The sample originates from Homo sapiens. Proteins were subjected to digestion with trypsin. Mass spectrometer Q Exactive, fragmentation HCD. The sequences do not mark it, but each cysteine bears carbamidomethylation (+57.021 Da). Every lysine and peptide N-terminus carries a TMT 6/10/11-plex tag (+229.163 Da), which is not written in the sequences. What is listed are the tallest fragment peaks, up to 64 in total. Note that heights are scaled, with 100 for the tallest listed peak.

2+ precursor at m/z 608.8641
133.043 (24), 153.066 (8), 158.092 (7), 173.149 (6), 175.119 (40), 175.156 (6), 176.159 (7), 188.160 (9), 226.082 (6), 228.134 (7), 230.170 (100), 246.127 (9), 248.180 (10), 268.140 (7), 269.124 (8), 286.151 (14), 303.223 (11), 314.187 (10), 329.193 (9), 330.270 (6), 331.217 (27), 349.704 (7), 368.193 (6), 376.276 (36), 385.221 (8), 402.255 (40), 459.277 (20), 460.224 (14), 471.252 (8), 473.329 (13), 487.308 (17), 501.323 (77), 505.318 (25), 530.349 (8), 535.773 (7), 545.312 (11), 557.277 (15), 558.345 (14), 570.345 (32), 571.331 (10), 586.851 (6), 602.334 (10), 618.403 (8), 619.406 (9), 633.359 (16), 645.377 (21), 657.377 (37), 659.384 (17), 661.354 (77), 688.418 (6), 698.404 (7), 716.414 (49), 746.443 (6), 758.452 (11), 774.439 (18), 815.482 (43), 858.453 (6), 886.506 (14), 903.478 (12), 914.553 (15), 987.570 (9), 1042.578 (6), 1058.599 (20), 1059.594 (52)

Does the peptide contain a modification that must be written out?
No, none.

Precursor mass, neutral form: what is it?
M = (m/z − 1.00728) × 2 = 1215.714 Da.

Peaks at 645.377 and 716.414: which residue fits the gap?
A difference of 71.037 is observed; it matches alanine (A), residue mass 71.037.

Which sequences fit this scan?
* TQVSAVVQR	confident

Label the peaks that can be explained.
230.170	intact tag
716.414	b5
815.482	b6
175.119	y1
331.217	b1
645.377	b4
459.277	b2
659.384	y6
914.553	b7
558.345	b3
886.506	y8
286.151	y2-NH3
758.452	y7
303.223	a1
530.349	a3
385.221	y3-NH3
698.404	b5-H2O
158.092	y1-NH3
688.418	a5

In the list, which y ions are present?
y1, y6, y7 and y8.

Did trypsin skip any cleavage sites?
None present.

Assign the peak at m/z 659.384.
The ion y6 accounts for m/z 659.384: the last 6 residues (SAVVQR), charge 1+.